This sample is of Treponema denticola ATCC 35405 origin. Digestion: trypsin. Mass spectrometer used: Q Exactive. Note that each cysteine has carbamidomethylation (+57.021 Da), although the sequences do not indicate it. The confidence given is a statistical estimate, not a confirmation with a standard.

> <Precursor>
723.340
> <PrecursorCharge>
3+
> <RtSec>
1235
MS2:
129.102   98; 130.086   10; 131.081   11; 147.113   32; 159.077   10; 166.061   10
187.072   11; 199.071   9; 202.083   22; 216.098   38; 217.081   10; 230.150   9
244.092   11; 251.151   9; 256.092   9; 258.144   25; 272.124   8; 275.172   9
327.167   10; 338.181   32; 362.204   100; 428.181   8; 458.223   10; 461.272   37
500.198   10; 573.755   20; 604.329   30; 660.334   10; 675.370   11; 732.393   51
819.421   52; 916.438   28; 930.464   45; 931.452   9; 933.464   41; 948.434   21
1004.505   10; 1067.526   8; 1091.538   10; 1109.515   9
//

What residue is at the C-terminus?
Lysine, K.

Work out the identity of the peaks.
- y(1), 147.11
- y(2), 275.17
- y(3), 362.20
- y(4), 461.27
- y(5), 604.33
- y(6), 675.37
- y(7), 732.39
- y(8), 819.42
- y(9), 933.46
- y(10), 1004.51
- y(11), 1091.54
- b(2), 230.15
- b(8), 660.33
- b(12), 948.43
- y(1)-H2O, 129.10
- y(1)-NH3, 130.09
- y(2)-NH3, 258.14
- y(9)-NH3, 916.44
- b(4)-NH3, 327.17
- b(14)-H2O++, 573.76
- internal-GT-CO, 131.08
- internal-GT, 159.08
- internal-GE, 187.07
- internal-ES-H2O, 199.07
- internal-NS, 202.08
- internal-SQ, 216.10
- internal-ES, 217.08
- internal-GGE, 244.09
- internal-GAE[+14.0157], 272.12
- internal-E[+14.0157]VSQ, 458.22

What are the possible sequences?
TKGGTAGSSSGGESANSGAE[+14.0157]VSQK - 90%